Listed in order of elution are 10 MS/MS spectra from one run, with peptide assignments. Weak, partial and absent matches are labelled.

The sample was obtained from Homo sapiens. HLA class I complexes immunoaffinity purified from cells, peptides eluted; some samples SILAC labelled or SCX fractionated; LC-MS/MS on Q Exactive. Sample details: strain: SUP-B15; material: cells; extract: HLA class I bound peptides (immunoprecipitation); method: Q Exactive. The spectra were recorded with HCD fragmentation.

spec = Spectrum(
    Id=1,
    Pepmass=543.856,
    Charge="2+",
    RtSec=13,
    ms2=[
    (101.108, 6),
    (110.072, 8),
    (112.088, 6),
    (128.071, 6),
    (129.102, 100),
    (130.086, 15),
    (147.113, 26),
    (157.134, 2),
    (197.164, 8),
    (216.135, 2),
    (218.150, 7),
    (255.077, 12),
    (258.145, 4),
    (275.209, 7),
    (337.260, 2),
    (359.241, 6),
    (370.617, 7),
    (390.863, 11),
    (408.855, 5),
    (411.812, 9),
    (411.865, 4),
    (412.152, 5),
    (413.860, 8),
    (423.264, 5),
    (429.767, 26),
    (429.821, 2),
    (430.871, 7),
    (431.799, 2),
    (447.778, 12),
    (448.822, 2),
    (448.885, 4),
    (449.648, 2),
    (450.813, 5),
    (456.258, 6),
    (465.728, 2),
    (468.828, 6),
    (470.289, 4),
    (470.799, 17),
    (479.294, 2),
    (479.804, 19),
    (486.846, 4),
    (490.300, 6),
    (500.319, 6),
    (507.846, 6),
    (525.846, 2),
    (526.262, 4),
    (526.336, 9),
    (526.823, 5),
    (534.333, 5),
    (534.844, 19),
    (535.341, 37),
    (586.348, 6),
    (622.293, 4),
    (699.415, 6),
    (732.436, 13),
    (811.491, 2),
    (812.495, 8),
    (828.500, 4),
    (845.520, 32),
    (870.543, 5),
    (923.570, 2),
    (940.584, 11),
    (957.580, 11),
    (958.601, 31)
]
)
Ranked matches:
- KLLNKTNKK (prob. 99%)
Modified residues: none | Molecular formula: C48H91N15O13 | Share of listed intensity explained: 57% | Bond coverage: 6 of 8 | Protein: Choline transporter-like protein 2 (SLC44A2, Q8IWA5) | Location: 694-702 | Taxon: Homo sapiens
Fragment annotation:
147.113 y1
275.209 y2
490.300 y4
732.436 y6
845.520 y7
423.264 y7^2
958.601 y8
479.804 y8^2
812.495 b7
940.584 b8
470.799 b8^2
129.102 y1-18
130.086 y1-17
828.500 y7-17
337.260 b3-18
923.570 b8-17
101.108 a1
534.844 precursor-18^2
535.341 precursor-17^2

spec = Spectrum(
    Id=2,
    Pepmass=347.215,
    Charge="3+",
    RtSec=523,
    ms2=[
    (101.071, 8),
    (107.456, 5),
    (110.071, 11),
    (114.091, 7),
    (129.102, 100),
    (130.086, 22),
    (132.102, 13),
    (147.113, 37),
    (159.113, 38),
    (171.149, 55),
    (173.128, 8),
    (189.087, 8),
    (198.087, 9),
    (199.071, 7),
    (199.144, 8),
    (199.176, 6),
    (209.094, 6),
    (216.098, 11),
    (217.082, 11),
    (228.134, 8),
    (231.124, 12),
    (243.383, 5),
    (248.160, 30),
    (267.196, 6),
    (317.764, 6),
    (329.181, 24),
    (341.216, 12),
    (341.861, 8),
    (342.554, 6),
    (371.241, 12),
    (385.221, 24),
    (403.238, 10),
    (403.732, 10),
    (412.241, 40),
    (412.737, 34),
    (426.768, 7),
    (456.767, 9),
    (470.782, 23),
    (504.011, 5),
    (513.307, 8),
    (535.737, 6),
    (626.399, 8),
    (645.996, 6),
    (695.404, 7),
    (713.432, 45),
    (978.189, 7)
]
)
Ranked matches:
- VVQSIKHTK (prob. 99%)
Modified residues: none | Molecular formula: C46H82N14O13 | Share of listed intensity explained: 66% | Bond coverage: 7 of 8 | Protein: Serine/threonine-protein kinase D3 (PRKD3, O94806) | Location: 403-411 | Taxon: Homo sapiens
Fragment annotation:
147.113 y1
248.160 y2
385.221 y3
626.399 y5
713.432 y6
470.782 y8^2
199.144 b2
129.102 y1-18
130.086 y1-17
412.241 y7-18^2
412.737 y7-17^2
171.149 a2
198.087 int QS-18
216.098 int QS
228.134 int VQ
329.181 int QSI
101.071 imm(Q)
110.071 imm(H)

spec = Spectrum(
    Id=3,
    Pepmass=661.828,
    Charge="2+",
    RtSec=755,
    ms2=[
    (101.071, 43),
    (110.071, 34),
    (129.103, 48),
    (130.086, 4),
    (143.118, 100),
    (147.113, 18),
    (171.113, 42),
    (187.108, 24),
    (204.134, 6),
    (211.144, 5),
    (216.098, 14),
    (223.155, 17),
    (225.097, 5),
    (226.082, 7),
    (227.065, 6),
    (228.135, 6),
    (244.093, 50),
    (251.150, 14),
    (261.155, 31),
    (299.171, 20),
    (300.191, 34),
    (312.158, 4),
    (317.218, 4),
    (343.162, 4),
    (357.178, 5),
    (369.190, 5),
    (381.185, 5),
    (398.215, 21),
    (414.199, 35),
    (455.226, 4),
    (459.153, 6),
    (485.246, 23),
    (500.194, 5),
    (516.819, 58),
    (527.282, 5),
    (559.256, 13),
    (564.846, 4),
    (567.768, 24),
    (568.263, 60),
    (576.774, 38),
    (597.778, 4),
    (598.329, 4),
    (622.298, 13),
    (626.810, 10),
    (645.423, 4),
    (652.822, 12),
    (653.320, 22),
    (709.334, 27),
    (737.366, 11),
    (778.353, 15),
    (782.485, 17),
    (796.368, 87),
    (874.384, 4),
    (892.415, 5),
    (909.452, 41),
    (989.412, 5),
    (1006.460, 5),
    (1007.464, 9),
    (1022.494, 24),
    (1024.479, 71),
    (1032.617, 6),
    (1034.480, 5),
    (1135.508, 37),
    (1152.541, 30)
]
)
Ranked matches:
- AVQDISSHSHNK (prob. 99%)
Modified residues: none | Molecular formula: C54H87N19O20 | Share of listed intensity explained: 74% | Bond coverage: 10 of 11 | Protein: Abnormal spindle-like microcephaly-associated protein (ASPM, Q8IZT6) | Location: 474-485 | Taxon: Homo sapiens
Fragment annotation:
147.113 y1
261.155 y2
398.215 y3
485.246 y4
622.298 y5
709.334 y6
796.368 y7
909.452 y8
455.226 y8^2
1024.479 y9
1152.541 y10
576.774 y10^2
171.113 b2
299.171 b3
414.199 b4
527.282 b5
129.103 y1-18
130.086 y1-17
381.185 y3-17
778.353 y7-18
1006.460 y9-18
1135.508 y10-17
567.768 y10-18^2
568.263 y10-17^2
143.118 a2
652.822 precursor-18^2
216.098 int QD-28
225.097 int SH
228.135 int VQ
244.093 int QD
343.162 int VQD
357.178 int QDI
101.071 imm(Q)
110.071 imm(H)

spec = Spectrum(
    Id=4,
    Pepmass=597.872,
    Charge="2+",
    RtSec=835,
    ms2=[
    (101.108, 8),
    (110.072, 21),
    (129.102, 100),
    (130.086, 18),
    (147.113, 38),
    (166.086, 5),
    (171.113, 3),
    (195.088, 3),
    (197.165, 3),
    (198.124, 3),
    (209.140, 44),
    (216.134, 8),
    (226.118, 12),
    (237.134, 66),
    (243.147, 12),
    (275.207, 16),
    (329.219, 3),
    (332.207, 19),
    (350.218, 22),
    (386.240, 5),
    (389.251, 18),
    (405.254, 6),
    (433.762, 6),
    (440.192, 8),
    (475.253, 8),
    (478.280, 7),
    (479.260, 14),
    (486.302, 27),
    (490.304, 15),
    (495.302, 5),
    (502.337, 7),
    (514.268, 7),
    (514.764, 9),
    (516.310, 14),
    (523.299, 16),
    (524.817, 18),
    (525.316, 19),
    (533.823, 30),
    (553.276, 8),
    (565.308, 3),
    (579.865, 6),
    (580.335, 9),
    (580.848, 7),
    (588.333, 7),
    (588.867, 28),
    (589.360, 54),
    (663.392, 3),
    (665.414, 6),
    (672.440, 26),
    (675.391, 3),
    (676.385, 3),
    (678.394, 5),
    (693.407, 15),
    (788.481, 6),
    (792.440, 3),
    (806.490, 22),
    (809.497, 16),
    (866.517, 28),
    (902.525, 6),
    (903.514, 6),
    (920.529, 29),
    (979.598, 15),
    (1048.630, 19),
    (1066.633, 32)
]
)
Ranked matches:
- KSLGHGLINKK (prob. 99%)
Modified residues: none | Molecular formula: C53H95N17O14 | Share of listed intensity explained: 70% | Bond coverage: 9 of 10 | Protein: WD repeat-containing protein 36 (WDR36, Q8NI36) | Location: 360-370 | Taxon: Homo sapiens
Fragment annotation:
147.113 y1
275.207 y2
389.251 y3
502.337 y4
672.440 y6
809.497 y7
405.254 y7^2
866.517 y8
433.762 y8^2
979.598 y9
490.304 y9^2
1066.633 y10
533.823 y10^2
216.134 b2
329.219 b3
386.240 b4
523.299 b5
693.407 b7
806.490 b8
920.529 b9
1048.630 b10
524.817 b10^2
129.102 y1-18
130.086 y1-17
525.316 y10-17^2
198.124 b2-18
675.391 b7-18
676.385 b7-17
788.481 b8-18
902.525 b9-18
903.514 b9-17
516.310 b10-17^2
101.108 a1
495.302 a5
665.414 a7
588.867 precursor-18^2
589.360 precursor-17^2
171.113 int LG
195.088 int GH
243.147 int NK
110.072 imm(H)

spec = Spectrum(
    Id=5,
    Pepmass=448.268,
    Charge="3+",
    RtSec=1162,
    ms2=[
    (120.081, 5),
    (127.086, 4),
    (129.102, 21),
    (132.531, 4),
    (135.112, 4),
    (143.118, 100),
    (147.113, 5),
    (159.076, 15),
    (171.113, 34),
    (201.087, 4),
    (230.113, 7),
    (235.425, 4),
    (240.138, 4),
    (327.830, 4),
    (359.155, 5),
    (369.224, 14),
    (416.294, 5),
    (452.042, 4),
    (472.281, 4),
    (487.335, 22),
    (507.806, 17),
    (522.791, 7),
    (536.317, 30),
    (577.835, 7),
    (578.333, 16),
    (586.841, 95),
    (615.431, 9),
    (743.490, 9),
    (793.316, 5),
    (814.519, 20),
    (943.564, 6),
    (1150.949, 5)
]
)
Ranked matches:
- AVTGAEAQKALRK (prob. 99%)
Modified residues: none | Molecular formula: C57H103N19O18 | Share of listed intensity explained: 87% | Bond coverage: 10 of 12 | Protein: Alanine--tRNA ligase, cytoplasmic (AARS1, P49588) | Location: 754-766 | Taxon: Homo sapiens
Fragment annotation:
147.113 y1
416.294 y3
487.335 y4
615.431 y5
743.490 y6
814.519 y7
943.564 y8
472.281 y8^2
507.806 y9^2
536.317 y10^2
586.841 y11^2
171.113 b2
129.102 y1-18
577.835 y11-18^2
578.333 y11-17^2
143.118 a2
159.076 int TG
201.087 int AE
230.113 int TGA
359.155 int TGAE

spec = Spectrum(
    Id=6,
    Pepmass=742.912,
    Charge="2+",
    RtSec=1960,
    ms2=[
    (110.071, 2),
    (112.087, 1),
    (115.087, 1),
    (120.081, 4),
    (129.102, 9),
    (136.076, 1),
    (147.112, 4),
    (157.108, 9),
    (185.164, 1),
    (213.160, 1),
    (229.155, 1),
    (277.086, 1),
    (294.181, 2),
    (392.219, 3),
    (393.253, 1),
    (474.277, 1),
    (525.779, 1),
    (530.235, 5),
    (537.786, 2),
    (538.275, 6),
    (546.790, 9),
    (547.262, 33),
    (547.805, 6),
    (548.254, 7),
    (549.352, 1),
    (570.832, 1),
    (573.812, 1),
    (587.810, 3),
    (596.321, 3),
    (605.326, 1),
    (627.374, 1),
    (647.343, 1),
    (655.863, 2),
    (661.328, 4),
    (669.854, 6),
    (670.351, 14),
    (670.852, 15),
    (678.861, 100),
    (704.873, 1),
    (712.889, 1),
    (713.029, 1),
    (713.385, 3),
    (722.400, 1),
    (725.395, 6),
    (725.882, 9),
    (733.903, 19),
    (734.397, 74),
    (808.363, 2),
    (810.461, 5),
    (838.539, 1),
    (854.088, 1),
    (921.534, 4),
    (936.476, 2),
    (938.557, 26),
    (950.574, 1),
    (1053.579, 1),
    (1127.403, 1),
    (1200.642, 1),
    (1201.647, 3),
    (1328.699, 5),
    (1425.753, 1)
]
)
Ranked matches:
- RQFDNFKRVFK (prob. 99%)
Modified residues: none | Molecular formula: C69H105N21O16 | Share of listed intensity explained: 52% | Bond coverage: 9 of 10 | Protein: Acidic fibroblast growth factor intracellular-binding protein (FIBP, O43427) | Location: 136-146 | Taxon: Homo sapiens
Fragment annotation:
147.112 y1
294.181 y2
393.253 y3
549.352 y4
938.557 y7
1053.579 y8
1200.642 y9
1328.699 y10
547.262 b4
808.363 b6
936.476 b7
546.790 b8^2
596.321 b9^2
669.854 b10^2
129.102 y1-18
921.534 y7-17
655.863 y10-18^2
530.235 b4-17
537.786 b8-18^2
538.275 b8-17^2
587.810 b9-17^2
733.903 precursor-18^2
734.397 precursor-17^2
112.087 imm(R-17)
120.081 imm(F)

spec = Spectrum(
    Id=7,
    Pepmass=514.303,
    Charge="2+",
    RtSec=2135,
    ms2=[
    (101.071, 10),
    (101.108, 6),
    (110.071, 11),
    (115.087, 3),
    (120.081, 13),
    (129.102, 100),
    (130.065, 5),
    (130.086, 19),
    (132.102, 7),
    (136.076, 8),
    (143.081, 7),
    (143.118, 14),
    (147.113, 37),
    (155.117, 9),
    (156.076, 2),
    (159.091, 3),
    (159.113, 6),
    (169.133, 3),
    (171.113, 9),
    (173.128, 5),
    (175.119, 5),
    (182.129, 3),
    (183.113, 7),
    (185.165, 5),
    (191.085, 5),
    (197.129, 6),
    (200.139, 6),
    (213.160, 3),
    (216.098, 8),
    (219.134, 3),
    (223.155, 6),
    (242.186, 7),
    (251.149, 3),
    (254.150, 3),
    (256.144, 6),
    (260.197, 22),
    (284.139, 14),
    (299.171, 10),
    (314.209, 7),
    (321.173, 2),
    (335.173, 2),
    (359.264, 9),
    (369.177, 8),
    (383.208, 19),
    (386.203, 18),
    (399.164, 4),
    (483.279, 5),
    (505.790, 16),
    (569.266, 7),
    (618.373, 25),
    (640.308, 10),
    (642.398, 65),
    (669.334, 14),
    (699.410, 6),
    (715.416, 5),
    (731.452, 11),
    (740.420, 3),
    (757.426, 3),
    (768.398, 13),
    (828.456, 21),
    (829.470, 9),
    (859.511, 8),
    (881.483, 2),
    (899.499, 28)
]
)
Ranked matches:
- KAADPWVLK (prob. 99%)
Modified residues: none | Molecular formula: C49H78N12O12 | Share of listed intensity explained: 66% | Bond coverage: 7 of 8 | Protein: Microtubule cross-linking factor 2 (MTCL2, O94964) | Location: 1116-1124 | Taxon: Homo sapiens
Fragment annotation:
147.113 y1
260.197 y2
359.264 y3
642.398 y5
757.426 y6
828.456 y7
899.499 y8
200.139 b2
386.203 b4
669.334 b6
335.173 b6^2
768.398 b7
881.483 b8
129.102 y1-18
130.086 y1-17
242.186 y2-18
182.129 b2-18
183.113 b2-17
254.150 b3-17
369.177 b4-17
101.108 a1
505.790 precursor-17^2
115.087 int AA-28
143.081 int AA
185.165 int VL-28
213.160 int VL
256.144 int PW-28
284.139 int PW
383.208 int PWV
399.164 int DPW
159.091 imm(W)

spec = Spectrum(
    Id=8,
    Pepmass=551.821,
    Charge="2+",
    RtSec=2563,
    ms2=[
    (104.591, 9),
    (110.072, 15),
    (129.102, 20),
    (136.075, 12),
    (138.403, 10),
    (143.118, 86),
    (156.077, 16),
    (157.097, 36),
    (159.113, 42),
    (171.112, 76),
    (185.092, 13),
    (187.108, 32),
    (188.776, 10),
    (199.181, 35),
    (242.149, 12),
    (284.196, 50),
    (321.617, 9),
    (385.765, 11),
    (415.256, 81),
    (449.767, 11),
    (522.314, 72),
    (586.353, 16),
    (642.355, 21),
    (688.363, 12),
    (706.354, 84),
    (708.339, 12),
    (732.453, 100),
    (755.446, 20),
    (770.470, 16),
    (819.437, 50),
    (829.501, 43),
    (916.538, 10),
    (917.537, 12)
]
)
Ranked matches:
- [Acetyl]-KLLKYMKH (prob. 75%)
- K[Acetyl]LLKYMKH (prob. 5%)
- anything else (prob. 20%)
The fragments leave the site open.
Fragment annotation (top candidate):
156.077 y1
171.112 b1
284.196 b2
143.118 a1
110.072 imm(H)
136.075 imm(Y)

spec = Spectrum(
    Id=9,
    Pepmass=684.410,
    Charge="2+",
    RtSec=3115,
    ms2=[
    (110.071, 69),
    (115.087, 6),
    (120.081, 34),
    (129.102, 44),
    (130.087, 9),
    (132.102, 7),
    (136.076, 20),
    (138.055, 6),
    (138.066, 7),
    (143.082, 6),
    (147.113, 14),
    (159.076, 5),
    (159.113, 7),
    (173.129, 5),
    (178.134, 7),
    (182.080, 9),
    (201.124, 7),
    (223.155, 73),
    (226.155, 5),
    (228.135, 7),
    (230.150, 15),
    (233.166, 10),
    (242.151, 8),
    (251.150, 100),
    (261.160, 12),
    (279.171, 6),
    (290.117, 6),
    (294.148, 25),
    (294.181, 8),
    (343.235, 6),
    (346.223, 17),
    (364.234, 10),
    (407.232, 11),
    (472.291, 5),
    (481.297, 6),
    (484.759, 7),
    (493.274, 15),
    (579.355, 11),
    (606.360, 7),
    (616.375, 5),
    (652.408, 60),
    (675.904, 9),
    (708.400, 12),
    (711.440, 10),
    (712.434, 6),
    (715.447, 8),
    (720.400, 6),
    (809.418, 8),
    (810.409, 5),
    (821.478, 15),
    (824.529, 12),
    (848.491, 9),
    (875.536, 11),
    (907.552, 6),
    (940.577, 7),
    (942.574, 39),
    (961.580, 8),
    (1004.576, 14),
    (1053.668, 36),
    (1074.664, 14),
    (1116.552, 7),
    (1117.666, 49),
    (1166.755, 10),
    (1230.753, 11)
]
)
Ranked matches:
- HLLELNKLIM[Oxidation]K (prob. 99%)
Modified residues: oxidation on M10 | Molecular formula: C62H110N16O16S | Share of listed intensity explained: 66% | Bond coverage: 10 of 10 | Protein: Centromere protein H (CENPH, Q9H3R5) | Location: 132-142 | Taxon: Homo sapiens
Fragment annotation:
147.113 y1
294.148 y2
407.232 y3
875.536 y7
1004.576 y8
1117.666 y9
1230.753 y10
251.150 b2
364.234 b3
493.274 b4
606.360 b5
720.400 b6
848.491 b7
961.580 b8
481.297 b8^2
1074.664 b9
129.102 y1-18
130.087 y1-17
230.150 y2-64
343.235 y3-64
940.577 y8-64
1053.668 y9-64
1166.755 y10-64
346.223 b3-18
472.291 b8-18^2
223.155 a2
652.408 precursor-64^2
228.135 int LN
110.071 imm(H)

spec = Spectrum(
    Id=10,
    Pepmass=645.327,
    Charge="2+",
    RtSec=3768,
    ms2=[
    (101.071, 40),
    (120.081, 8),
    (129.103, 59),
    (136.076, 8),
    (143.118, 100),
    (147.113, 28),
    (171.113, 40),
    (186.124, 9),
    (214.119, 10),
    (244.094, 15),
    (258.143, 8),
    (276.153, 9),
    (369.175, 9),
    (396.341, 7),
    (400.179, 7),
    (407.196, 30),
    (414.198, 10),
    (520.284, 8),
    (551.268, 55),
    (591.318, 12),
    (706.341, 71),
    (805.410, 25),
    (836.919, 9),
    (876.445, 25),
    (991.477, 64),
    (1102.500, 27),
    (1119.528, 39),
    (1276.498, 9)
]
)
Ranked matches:
- AVQDAVDALMQ[Deamidated]K (prob. 99%)
Modified residues: deamidation on Q11 | Molecular formula: C54H92N14O20S | Share of listed intensity explained: 90% | Bond coverage: 10 of 11 | Protein: Ran GTPase-activating protein 1 (RANGAP1, P46060) | Location: 489-500 | Taxon: Homo sapiens
Fragment annotation:
147.113 y1
276.153 y2
407.196 y3
520.284 y4
591.318 y5
706.341 y6
805.410 y7
876.445 y8
991.477 y9
1119.528 y10
171.113 b2
414.198 b4
129.103 y1-18
258.143 y2-18
1102.500 y10-17
551.268 y10-18^2
143.118 a2
244.094 int QD
101.071 imm(Q)